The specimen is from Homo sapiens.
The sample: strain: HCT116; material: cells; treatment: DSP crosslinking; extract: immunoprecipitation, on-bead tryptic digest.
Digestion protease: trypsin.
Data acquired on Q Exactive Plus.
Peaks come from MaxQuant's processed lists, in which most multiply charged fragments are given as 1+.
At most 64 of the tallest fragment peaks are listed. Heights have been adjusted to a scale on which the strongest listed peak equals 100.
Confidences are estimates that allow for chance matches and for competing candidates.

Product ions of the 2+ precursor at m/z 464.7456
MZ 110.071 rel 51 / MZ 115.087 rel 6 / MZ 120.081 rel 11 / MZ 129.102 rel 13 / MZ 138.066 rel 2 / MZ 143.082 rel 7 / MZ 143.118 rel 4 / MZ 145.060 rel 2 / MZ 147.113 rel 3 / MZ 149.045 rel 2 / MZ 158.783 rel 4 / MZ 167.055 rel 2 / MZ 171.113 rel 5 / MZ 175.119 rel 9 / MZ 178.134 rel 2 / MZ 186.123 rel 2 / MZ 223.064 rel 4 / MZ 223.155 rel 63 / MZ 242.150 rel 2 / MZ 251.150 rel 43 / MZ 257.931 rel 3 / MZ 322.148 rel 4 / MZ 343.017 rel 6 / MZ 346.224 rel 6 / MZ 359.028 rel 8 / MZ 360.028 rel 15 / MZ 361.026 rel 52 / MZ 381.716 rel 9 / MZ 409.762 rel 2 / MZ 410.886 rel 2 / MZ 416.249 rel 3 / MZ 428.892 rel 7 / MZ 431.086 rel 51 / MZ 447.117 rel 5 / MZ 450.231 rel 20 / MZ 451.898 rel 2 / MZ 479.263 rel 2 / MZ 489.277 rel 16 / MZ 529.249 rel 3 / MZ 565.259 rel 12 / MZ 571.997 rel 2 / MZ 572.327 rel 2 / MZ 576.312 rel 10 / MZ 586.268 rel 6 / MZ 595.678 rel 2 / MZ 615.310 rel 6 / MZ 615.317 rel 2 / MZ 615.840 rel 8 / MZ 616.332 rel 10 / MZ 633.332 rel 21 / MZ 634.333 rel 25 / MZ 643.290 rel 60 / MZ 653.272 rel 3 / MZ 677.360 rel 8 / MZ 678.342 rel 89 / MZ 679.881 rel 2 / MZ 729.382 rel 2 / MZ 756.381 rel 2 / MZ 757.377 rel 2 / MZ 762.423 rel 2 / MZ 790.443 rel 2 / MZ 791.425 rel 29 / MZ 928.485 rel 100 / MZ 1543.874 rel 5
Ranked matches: {"HIIN[+0.9840]TSSR": "99%"}
PTMs: deamidation on N4
Calculated monoisotopic mass: 927.4774 Da
Share of listed intensity explained: 49%
Protein match: PDZ domain-containing protein 8 (PDZD8, Q8NEN9)
Protein's organism: Homo sapiens
Precursor neutral mass: 927.477 Da
Stretches of unproven order: T5-S7
Interpreted peaks:
MZ 110.071 rel 51 ann imm(H) / MZ 115.087 rel 6 ann ? / MZ 120.081 rel 11 ann ? / MZ 129.102 rel 13 ann ? / MZ 138.066 rel 2 ann ? / MZ 143.082 rel 7 ann ? / MZ 143.118 rel 4 ann ? / MZ 145.060 rel 2 ann ? / MZ 147.113 rel 3 ann ? / MZ 149.045 rel 2 ann ? / MZ 158.783 rel 4 ann ? / MZ 167.055 rel 2 ann ? / MZ 171.113 rel 5 ann ? / MZ 175.119 rel 9 ann y1 / MZ 178.134 rel 2 ann ? / MZ 186.123 rel 2 ann ? / MZ 223.064 rel 4 ann ? / MZ 223.155 rel 63 ann a2 / MZ 242.150 rel 2 ann ? / MZ 251.150 rel 43 ann b2 / MZ 257.931 rel 3 ann ? / MZ 322.148 rel 4 ann ? / MZ 343.017 rel 6 ann ? / MZ 346.224 rel 6 ann b3-H2O / MZ 359.028 rel 8 ann ? / MZ 360.028 rel 15 ann ? / MZ 361.026 rel 52 ann ? / MZ 381.716 rel 9 ann ? / MZ 409.762 rel 2 ann ? / MZ 410.886 rel 2 ann ? / MZ 416.249 rel 3 ann ? / MZ 428.892 rel 7 ann ? / MZ 431.086 rel 51 ann ? / MZ 447.117 rel 5 ann ? / MZ 450.231 rel 20 ann y4 / MZ 451.898 rel 2 ann ? / MZ 479.263 rel 2 ann b4 / MZ 489.277 rel 16 ann ? / MZ 529.249 rel 3 ann ? / MZ 565.259 rel 12 ann y5 / MZ 571.997 rel 2 ann ? / MZ 572.327 rel 2 ann ? / MZ 576.312 rel 10 ann ? / MZ 586.268 rel 6 ann ? / MZ 595.678 rel 2 ann ? / MZ 615.310 rel 6 ann ? / MZ 615.317 rel 2 ann ? / MZ 615.840 rel 8 ann ? / MZ 616.332 rel 10 ann ? / MZ 633.332 rel 21 ann ? / MZ 634.333 rel 25 ann ? / MZ 643.290 rel 60 ann ? / MZ 653.272 rel 3 ann ? / MZ 677.360 rel 8 ann ? / MZ 678.342 rel 89 ann y6 / MZ 679.881 rel 2 ann ? / MZ 729.382 rel 2 ann ? / MZ 756.381 rel 2 ann ? / MZ 757.377 rel 2 ann ? / MZ 762.423 rel 2 ann ? / MZ 790.443 rel 2 ann ? / MZ 791.425 rel 29 ann y7 / MZ 928.485 rel 100 ann precursor / MZ 1543.874 rel 5 ann ?